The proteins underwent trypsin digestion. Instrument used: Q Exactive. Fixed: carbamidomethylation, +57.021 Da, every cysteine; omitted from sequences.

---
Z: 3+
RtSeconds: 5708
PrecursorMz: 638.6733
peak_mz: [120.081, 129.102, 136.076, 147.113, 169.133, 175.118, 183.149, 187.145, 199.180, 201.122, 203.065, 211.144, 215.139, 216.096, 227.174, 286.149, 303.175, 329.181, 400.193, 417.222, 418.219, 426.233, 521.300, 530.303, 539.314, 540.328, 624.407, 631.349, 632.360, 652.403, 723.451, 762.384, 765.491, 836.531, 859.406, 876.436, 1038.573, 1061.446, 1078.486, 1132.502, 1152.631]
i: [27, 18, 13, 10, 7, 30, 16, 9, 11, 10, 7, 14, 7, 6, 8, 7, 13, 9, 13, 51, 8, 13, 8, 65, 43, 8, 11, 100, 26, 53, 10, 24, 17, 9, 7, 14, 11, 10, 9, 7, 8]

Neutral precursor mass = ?
The expression (m/z − 1.00728) × 3 evaluates to 1912.998 Da.

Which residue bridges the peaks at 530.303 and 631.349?
The spacing of 101.046 matches threonine (T), whose residue mass is 101.048.

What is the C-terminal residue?
R = arginine.

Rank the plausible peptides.
IPLSQLLASDNMTINQR
Certainty: 0.99

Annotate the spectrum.
631.349: y5 | 530.303: y4 | 652.403: b6 | 417.222: y3 | 539.314: b5 | 175.118: y1 | 762.384: y6 | 765.491: b7 | 183.149: a2 | 211.144: b2 | 876.436: y7 | 426.233: internal PLSQ | 303.175: y2 | 400.193: y3-NH3 | 624.407: a6 | 1038.573: b10 | 199.180: internal LL-CO | 201.122: internal LS | 836.531: b8 | 329.181: internal LSQ | 187.145: internal TI-CO | 1078.486: y9 | 521.300: b5-H2O | 227.174: internal LL | 1152.631: b11 | 1132.502: y10-NH3 | 215.139: internal TI | 286.149: y2-NH3 | 859.406: y7-NH3 | 203.065: internal SD | 216.096: internal SQ

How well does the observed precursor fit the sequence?
The m/z calculates to 638.6753, so the error is -3.1 ppm.

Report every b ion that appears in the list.
b2, b5, b6, b7, b8, b10 and b11.